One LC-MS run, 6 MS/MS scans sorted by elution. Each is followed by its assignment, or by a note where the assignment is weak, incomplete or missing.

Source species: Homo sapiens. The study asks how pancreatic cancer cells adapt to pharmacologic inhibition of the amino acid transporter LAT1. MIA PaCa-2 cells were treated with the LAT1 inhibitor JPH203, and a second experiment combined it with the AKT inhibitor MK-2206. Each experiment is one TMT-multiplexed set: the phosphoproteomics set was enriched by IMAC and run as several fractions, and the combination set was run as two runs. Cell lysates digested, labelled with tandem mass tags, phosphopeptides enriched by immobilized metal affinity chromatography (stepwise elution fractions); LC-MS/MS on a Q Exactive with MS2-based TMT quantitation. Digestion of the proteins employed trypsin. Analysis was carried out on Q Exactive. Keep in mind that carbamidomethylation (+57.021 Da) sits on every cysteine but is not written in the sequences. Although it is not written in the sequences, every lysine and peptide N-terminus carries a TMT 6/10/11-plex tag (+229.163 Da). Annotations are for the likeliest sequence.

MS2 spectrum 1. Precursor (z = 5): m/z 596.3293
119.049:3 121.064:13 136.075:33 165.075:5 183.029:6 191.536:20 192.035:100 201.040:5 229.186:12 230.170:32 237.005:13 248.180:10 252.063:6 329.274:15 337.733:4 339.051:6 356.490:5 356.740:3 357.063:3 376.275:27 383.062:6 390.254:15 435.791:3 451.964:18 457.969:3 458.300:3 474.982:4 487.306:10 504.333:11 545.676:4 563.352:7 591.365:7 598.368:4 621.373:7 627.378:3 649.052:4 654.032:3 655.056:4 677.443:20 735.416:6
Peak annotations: 376.275 y1 +K; 504.333 y2 +Q; 591.365 y3 +S; 735.416 y5 +GS; 337.733 b2^2 +KS; 435.791 b4^2 +PV; 487.306 y2-17; 677.443 b7-98^2; 136.075 Imm-Y; 230.170 tag ion
Proposed sequence: KSPVGKS(ph)PPSTGSTYGSSQK as its M+1 isotope (0.75)

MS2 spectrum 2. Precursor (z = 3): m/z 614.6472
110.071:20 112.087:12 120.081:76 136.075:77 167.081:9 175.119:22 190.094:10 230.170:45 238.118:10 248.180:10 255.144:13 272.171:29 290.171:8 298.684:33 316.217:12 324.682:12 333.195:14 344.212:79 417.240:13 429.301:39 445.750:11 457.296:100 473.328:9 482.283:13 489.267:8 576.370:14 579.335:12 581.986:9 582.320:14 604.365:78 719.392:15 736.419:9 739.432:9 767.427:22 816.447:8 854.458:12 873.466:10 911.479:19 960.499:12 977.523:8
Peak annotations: 175.119 y1 +R; 272.171 y2 +P; 298.684 y5^2 +PAR; 344.212 b1 +N; 457.296 b2 +I; 604.365 b3 +F; 767.427 b4 +Y; 854.458 b5 +S; 911.479 b6 +G; 255.144 y2-17; 482.283 y4-17; 579.335 y5-17; 290.171 y5-17^2; 333.195 y6-98^2; 736.419 y7-98; 417.240 y8-98^2; 445.750 y9-98^2; 977.523 y10-98; 489.267 y10-98^2; 316.217 a1; 429.301 a2; 576.370 a3; 739.432 a4; 581.986 precursor-98^3; 112.087 Imm-R-17; 120.081 Imm-F; 136.075 Imm-Y; 230.170 tag ion; 582.320 precursor-98^3 13C
Proposed sequence: NIFYSGPAS(ph)PARPR (0.99)

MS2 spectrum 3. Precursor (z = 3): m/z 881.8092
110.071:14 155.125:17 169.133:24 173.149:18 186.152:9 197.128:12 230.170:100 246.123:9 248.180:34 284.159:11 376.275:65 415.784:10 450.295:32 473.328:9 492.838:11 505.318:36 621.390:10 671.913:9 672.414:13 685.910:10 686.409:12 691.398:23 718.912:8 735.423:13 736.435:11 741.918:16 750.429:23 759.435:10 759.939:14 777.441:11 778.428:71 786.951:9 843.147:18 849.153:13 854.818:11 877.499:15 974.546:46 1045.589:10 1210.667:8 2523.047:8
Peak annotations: 376.275 y1 +K; 505.318 y2 +E; 691.398 y3 +W; 778.428 y4 +S; 877.499 y5 +V; 974.546 y6 +P; 1045.589 y7 +A; 415.784 b3^2 +RKS; 450.295 b4-98^2; 621.390 b7-98^2; 685.910 b8-98^2; 750.429 b9-98^2; 169.133 internal PV-28; 197.128 internal PV; 284.159 internal PVS; 230.170 tag ion; 686.409 b8-98^2 13C
Proposed sequence: RKSS(ph)LTQEEAPVSWEK as its M+1 isotope (0.95)

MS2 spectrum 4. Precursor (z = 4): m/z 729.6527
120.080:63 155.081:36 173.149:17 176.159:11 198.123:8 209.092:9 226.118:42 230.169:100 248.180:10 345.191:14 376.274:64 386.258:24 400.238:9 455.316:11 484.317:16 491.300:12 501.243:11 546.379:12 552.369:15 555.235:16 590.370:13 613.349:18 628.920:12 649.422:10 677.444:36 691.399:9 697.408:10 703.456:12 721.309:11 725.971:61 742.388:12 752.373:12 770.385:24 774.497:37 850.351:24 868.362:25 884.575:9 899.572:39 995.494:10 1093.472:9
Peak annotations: 376.274 y1 +K; 491.300 y2 +D; 590.370 y3 +V; 703.456 y4 +I; 899.572 y6 +PV; 628.920 y7^2 +K; 677.444 y8^2 +P; 725.971 y9^2 +P; 484.317 y9^3; 774.497 y10^2 +P; 555.235 b3 +S(ph)TG; 868.362 b6 +PSE; 1093.472 b9 +PGA; 400.238 b2-98; 721.309 b5-18; 770.385 b6-98; 850.351 b6-18; 995.494 b9-98; 155.081 internal GP; 198.123 internal QP-28; 226.118 internal QP; 455.316 internal PK; 501.243 internal PGAFQ; 552.369 internal PPK; 649.422 internal PPPK; 120.080 Imm-F; 230.169 tag ion
Proposed sequence: S(ph)TGPSEPGAFQPPPKPVIVDK (0.55); or ST(ph)GPSEPGAFQPPPKPVIVDK (0.45)
These differ only in where the modification sits.

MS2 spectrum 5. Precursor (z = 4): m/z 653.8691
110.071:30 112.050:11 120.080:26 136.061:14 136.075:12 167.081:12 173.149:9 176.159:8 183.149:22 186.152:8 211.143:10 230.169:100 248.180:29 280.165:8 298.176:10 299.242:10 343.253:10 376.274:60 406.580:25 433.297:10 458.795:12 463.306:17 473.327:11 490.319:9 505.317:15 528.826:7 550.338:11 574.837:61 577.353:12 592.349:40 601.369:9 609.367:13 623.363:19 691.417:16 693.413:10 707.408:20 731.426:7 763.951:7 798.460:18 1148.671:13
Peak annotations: 376.274 y1 +K; 505.317 y2 +E; 592.349 y3 +S; 691.417 y4 +V; 458.795 b4^2; 1148.671 b6-98; 574.837 b6-98^2; 623.363 b7-98^2; 707.408 b9-98^2; 763.951 b10-98^2; 280.165 internal ISP-18; 298.176 internal ISP; 136.075 Imm-Y; 230.169 tag ion
Proposed sequence: VETKYS(ph)PPAISPLVSEK (0.95)

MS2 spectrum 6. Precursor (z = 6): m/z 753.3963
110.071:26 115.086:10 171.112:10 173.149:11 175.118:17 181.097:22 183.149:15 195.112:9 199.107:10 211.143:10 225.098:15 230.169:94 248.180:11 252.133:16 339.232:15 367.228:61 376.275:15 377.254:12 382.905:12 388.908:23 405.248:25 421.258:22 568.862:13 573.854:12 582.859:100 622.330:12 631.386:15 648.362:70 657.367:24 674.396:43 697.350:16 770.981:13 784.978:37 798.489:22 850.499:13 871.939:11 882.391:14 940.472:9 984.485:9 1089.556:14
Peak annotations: 175.118 y1 +R; 674.396 y6; 697.350 y12^2; 367.228 b1 +H; 582.859 b6^2; 388.908 b6^3; 631.386 b7^2 +P; 421.258 b7^3; 784.978 b10^2 +PPL; 850.499 b11^2 +M; 657.367 y6-17; 648.362 y12-98^2; 871.939 y17-98^2; 940.472 y18-98^2; 573.854 b6-18^2; 339.232 a1; 171.112 internal PT-28; 181.097 internal PT-18; 183.149 internal PL-28; 195.112 internal PP; 199.107 internal PT; 211.143 internal PL; 225.098 internal SH; 405.248 internal PPPL; 798.489 internal PELTK; 110.071 Imm-H; 230.169 tag ion
Proposed sequence: HPELTKPPPLMAAEPTAPLSHSASSDPADRLS(ph)PFLAAR as its M+1 isotope (0.90)